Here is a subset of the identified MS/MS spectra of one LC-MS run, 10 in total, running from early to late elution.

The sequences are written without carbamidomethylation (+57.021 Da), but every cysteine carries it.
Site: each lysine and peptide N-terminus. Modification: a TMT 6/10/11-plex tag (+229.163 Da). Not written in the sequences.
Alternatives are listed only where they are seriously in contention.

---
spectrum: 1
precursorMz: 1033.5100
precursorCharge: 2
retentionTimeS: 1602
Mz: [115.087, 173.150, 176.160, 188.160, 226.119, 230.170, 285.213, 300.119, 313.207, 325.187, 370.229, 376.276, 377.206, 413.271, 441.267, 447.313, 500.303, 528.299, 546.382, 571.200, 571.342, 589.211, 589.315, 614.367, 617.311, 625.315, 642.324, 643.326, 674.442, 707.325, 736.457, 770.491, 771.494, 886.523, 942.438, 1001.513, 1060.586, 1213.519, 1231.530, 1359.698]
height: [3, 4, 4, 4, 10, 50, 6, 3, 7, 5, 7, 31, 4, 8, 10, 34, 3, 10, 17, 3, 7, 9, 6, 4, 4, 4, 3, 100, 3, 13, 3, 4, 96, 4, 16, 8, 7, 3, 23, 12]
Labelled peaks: y1 +K = 376.276, y2 +A = 447.313, y3 +V = 546.382, y4 +Q = 674.442, y5 +P = 771.494, y6 +D = 886.523, y8 +SS = 1060.586, y11 +PSD = 1359.698, b1 +M(+15.99) = 377.206, b5 = 707.325, b2-CH4SO = 370.229, b3-CH4SO = 441.267, b4-CH4SO = 528.299, b5-CH4SO = 643.326, b8-CH4SO = 942.438, b11-CH4SO = 1231.530, parent-CH4SO^2 = 1001.513, internal SDP = 300.119, internal PQV = 325.187, internal PSDSSD = 589.211, tag ion = 230.170
Shortlist: {"M(+15.99)GASDPSDSSDPQVAK": "99%"}
Elemental formula: C79[13C]8H142N20[15N]2O33S
Error: +0.7 ppm
Protein: Titin (Ttn, A2ASS6)
Location: 27952-27967

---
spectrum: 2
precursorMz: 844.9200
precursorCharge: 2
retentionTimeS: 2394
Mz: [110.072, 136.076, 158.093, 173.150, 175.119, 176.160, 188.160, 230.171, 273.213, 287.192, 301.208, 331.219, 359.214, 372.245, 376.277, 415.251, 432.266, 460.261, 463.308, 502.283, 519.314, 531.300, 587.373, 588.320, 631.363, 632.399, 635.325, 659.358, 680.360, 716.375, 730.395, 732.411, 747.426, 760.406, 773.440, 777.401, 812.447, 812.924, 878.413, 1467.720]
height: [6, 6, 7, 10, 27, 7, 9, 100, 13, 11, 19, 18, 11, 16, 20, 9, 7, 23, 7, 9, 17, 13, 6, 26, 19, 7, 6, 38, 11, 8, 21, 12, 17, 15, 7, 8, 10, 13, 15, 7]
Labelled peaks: y1 +R = 175.119, b1 +A = 301.208, b2 +A = 372.245, b3 +F = 519.314, b4 +I = 632.399, b5 +D = 747.426, y1-NH3 = 158.093, y7-CH4SO = 878.413, a1 = 273.213, parent-CH4SO^2 = 812.924, imm. Y = 136.076, tag ion = 230.171
Shortlist: {"AAFIDNM(+15.99)NQYTR": "99%"}
Elemental formula: C70[13C]4H114N19[15N]O23S
Error: +3.8 ppm
Protein: Kynurenine--oxoglutarate transaminase 3 (Kyat3, Q71RI9)
Location: 89-100

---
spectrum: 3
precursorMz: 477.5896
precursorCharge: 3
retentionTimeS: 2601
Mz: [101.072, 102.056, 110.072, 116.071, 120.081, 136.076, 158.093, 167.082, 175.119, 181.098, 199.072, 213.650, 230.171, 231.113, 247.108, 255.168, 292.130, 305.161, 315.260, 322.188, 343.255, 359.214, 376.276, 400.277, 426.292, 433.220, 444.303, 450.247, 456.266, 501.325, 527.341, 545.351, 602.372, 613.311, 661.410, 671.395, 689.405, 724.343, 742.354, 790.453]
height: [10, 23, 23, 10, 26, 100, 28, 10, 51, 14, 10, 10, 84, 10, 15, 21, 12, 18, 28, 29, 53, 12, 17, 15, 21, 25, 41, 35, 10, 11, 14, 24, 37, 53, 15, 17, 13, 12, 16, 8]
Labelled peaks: y1 +R = 175.119, y2 +F = 322.188, y3 +Q = 450.247, y4 +Y = 613.311, y5 +E = 742.354, b1 +L = 343.255, b2 +T = 444.303, b3 +T = 545.351, b4 +G = 602.372, b5 +S = 689.405, y1-NH3 = 158.093, y2-NH3 = 305.161, y3-NH3 = 433.220, y5-H2O = 724.343, b2-H2O = 426.292, b3-H2O = 527.341, b5-H2O = 671.395, a1 = 315.260, a5 = 661.410, internal YQ = 292.130, imm. Q = 101.072, imm. E = 102.056, imm. F = 120.081, imm. Y = 136.076, tag ion = 230.171
Shortlist: {"LTTGSEYQFR": "99%"}
Elemental formula: C61[13C]4H100N15[15N]O20
Error: +4.6 ppm
Protein: Titin (Ttn, A2ASS6)
Location: 27340-27349

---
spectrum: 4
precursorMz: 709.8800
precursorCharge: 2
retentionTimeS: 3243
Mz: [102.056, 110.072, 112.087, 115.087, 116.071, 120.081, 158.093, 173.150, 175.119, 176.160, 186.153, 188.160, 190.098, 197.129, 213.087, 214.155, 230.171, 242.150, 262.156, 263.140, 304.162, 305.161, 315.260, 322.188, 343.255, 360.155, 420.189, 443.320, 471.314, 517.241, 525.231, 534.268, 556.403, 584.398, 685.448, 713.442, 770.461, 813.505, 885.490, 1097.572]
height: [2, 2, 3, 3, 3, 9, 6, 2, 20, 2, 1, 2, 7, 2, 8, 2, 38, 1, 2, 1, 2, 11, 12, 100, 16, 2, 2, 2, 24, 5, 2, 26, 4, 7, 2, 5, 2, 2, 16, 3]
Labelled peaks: y1 +R = 175.119, y2 +F = 322.188, y4 +PD = 534.268, b1 +I = 343.255, b2 +Q = 471.314, b3 +I = 584.398, b4 +E = 713.442, b5 +G = 770.461, b6 +D = 885.490, b8 +PD = 1097.572, y1-NH3 = 158.093, y2-NH3 = 305.161, y3-NH3 = 420.189, y4-NH3 = 517.241, a1 = 315.260, a2 = 443.320, a3 = 556.403, a4 = 685.448, internal DP = 213.087, internal QI-CO = 214.155, internal QI = 242.150, internal PDF = 360.155, imm. E = 102.056, imm. R-NH3 = 112.087, imm. F = 120.081, tag ion = 230.171
Shortlist: {"IQIEGDPDFR": "99%"}
Elemental formula: C60[13C]4H100N15[15N]O20
Error: +3.5 ppm
Protein: Periostin (Postn, Q62009)
Location: 705-714

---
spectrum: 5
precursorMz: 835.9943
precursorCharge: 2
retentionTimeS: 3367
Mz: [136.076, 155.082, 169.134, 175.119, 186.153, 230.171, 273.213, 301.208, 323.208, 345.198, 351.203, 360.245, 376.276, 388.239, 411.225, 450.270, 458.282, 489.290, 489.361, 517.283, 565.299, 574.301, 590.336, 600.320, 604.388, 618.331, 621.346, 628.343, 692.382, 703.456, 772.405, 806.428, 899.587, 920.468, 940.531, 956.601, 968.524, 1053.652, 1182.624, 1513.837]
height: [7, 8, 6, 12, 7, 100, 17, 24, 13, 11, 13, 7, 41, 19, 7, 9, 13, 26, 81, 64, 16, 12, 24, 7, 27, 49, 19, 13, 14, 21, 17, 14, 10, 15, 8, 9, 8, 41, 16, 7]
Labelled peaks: y1 +K = 376.276, y2 +L = 489.361, y3 +D = 604.388, y4 +V = 703.456, y7 +GPV = 956.601, y8 +P = 1053.652, b1 +A = 301.208, b2 +S = 388.239, b3 +E = 517.283, b4 +T = 618.331, b6 +PG = 772.405, b8 +PV = 968.524, b10 +VD = 1182.624, b4-H2O = 600.320, a1 = 273.213, a2 = 360.245, a3 = 489.290, a4 = 590.336, a8 = 940.531, internal PG = 155.082, internal PGPV = 351.203, internal PVVD = 411.225, internal PGPVV = 450.270, internal PGPVVD = 565.299, tag ion = 230.171
Shortlist: {"ASETPGPVVDLK": "99%"}
Elemental formula: C69[13C]8H129N15[15N]2O23
Error: +5.0 ppm
Protein: Titin (Ttn, A2ASS6)
Location: 21669-21680

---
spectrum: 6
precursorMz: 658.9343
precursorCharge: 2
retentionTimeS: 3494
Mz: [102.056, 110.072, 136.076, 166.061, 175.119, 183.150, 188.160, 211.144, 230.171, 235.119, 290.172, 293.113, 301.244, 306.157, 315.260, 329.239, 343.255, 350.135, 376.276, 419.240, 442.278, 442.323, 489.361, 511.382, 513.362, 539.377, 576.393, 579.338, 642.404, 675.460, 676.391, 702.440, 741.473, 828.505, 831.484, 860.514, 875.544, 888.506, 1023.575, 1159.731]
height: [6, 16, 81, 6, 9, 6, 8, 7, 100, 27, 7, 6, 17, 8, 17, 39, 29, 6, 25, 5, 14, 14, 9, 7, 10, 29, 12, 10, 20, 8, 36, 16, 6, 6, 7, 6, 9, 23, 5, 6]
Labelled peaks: y1 +K = 376.276, y2 +L = 489.361, y3 +S = 576.393, y4 +V = 675.460, y6 +AE = 875.544, b1 +L = 343.255, b2 +V = 442.323, b3 +A = 513.362, b4 +E = 642.404, b5 +V = 741.473, b6 +S = 828.505, a1 = 315.260, imm. E = 102.056, tag ion = 230.171
Shortlist: {"LVAEVSLK": "99%"}
Elemental formula: C55[13C]8H111N11[15N]2O16
Error: +4.5 ppm
Protein: Protein-glutamine gamma-glutamyltransferase 2 (Tgm2, P21981)
Location: 602-609

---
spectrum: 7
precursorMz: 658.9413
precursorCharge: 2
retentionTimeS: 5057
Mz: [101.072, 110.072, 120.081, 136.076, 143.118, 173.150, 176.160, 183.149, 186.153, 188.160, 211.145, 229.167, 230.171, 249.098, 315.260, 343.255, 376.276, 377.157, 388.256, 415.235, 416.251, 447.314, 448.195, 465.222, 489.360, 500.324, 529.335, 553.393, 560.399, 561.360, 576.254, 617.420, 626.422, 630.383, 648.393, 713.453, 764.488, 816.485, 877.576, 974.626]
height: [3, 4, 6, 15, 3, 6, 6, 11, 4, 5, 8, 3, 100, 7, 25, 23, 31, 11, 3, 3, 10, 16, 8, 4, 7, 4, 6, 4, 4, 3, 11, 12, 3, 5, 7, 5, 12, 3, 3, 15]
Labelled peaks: y1 +K = 376.276, y2 +A = 447.314, y3 +L = 560.399, y4 +G = 617.420, y5 +F = 764.488, y6 +L = 877.576, y7 +P = 974.626, b1 +L = 343.255, b3 +PL = 553.393, a1 = 315.260, internal PLFG = 415.235, imm. F = 120.081, tag ion = 230.171
Shortlist: {"LPLFGLAK": "99%"}
Elemental formula: C59[13C]8H111N11[15N]2O13
Error: +3.6 ppm
Protein: Periaxin (Prx, O55103)
Location: 1242-1249

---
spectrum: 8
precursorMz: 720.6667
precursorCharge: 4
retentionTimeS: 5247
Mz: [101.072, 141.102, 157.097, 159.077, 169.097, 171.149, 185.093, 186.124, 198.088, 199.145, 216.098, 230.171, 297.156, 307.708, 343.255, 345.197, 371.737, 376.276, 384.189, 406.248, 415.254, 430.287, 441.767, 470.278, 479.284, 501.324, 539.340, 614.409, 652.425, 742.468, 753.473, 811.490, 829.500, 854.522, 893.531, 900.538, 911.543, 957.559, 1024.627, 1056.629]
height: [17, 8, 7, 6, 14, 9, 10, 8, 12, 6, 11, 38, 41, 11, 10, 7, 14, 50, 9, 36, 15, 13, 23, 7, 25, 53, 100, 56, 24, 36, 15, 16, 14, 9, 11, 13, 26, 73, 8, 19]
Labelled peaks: y1 +K = 376.276, y2 +Y = 539.340, y3 +I = 652.425, y4 +T = 753.473, y5 +T = 854.522, y6 +G = 911.543, y7 +L = 1024.627, b1 +I = 343.255, b2 +S = 430.287, b3 +A = 501.324, b4 +L = 614.409, b5 +Q = 742.468, b6 +S = 829.500, b7 +A = 900.538, b8 +G = 957.559, b9 +V = 1056.629, y6-H2O = 893.531, b6-H2O = 811.490, internal PA-CO = 141.102, internal GV = 157.097, internal SA = 159.077, internal PA = 169.097, internal VV-CO = 171.149, internal SP = 185.093, internal QS-H2O = 198.088, internal VV = 199.145, internal QS = 216.098, internal PAQ = 297.156, internal SPAQ = 384.189, imm. Q = 101.072, tag ion = 230.171
Shortlist: {"ISALQSAGVVVSMSPAQLGTTIYK": "99%"}
Elemental formula: C123[13C]8H221N29[15N]2O38S
Error: +4.6 ppm
Protein: Succinate--CoA ligase [ADP/GDP-forming] subunit alpha, mitochondrial (Suclg1, Q9WUM5)
Location: 315-338

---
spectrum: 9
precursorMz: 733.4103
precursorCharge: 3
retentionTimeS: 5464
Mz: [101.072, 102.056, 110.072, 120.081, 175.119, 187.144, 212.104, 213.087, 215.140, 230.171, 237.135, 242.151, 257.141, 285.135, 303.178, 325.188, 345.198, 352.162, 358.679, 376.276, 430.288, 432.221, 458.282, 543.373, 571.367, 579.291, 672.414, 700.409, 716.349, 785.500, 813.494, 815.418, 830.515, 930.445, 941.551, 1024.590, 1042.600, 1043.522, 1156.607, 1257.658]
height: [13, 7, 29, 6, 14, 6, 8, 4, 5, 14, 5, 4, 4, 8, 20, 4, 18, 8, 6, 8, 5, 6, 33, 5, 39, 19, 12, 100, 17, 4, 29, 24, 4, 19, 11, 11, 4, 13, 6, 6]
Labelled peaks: y1 +R = 175.119, y2 +Q = 303.178, y3 +E = 432.221, y4 +F = 579.291, y5 +H = 716.349, y5^2 = 358.679, y6 +V = 815.418, y7 +D = 930.445, y8 +I = 1043.522, y9 +L = 1156.607, y10 +T = 1257.658, b1 +D = 345.198, b2 +L = 458.282, b3 +L = 571.367, b4 +E = 700.409, b5 +L = 813.494, b6 +Q = 941.551, b7 +T = 1042.600, b7-H2O = 1024.590, a2 = 430.288, a3 = 543.373, a4 = 672.414, a5 = 785.500, internal TL-CO = 187.144, internal TL = 215.140, internal VH = 237.135, internal LQ = 242.151, internal HF-CO = 257.141, internal HF = 285.135, internal DVH = 352.162, imm. Q = 101.072, imm. E = 102.056, imm. H = 110.072, imm. F = 120.081, tag ion = 230.171
Shortlist: {"DLLELQTLIDVHFEQR": "99%"}
Elemental formula: C96[13C]4H161N24[15N]O30
Error: +6.6 ppm
Protein: Troponin T, slow skeletal muscle (Tnnt1, O88346)
Location: 74-89

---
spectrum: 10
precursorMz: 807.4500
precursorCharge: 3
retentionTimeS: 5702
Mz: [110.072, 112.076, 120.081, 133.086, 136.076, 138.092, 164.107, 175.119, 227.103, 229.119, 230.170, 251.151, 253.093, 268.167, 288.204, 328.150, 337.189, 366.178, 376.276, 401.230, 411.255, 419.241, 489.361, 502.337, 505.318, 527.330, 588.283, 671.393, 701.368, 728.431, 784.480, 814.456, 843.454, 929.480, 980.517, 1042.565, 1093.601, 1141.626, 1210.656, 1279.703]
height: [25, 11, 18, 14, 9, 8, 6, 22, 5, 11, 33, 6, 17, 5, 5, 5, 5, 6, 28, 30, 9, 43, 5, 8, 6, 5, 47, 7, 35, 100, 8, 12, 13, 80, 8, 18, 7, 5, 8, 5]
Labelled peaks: y1 +R = 175.119, y2 +L = 288.204, y4 +TL = 502.337, y6 +PE = 728.431, y7 +D = 843.454, y8 +H = 980.517, y9 +L = 1093.601, y11 +SV = 1279.703, b3 +DQD = 588.283, b4 +I = 701.368, b5 +L = 814.456, b6 +D = 929.480, b7 +L = 1042.565, b8 +V = 1141.626, b9-H2O = 1210.656, internal PE = 227.103, internal DI = 229.119, internal LH = 251.151, internal HD = 253.093, internal PET = 328.150, internal LHD = 366.178, imm. H = 110.072, tag ion = 230.170
Shortlist: {"DQDILDLVSVLHDPETLLR": "99%"}
Elemental formula: C104[13C]4H179N26[15N]O35
Error: +5.0 ppm
Protein: Porphobilinogen deaminase (Hmbs, P22907)
Location: 228-246

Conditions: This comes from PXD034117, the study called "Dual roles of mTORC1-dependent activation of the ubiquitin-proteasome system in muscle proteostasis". The sample material stems from Mus musculus. The sample: material: skeletal muscle. The peptides result from digestion with trypsin. MS instrument: Q Exactive HF.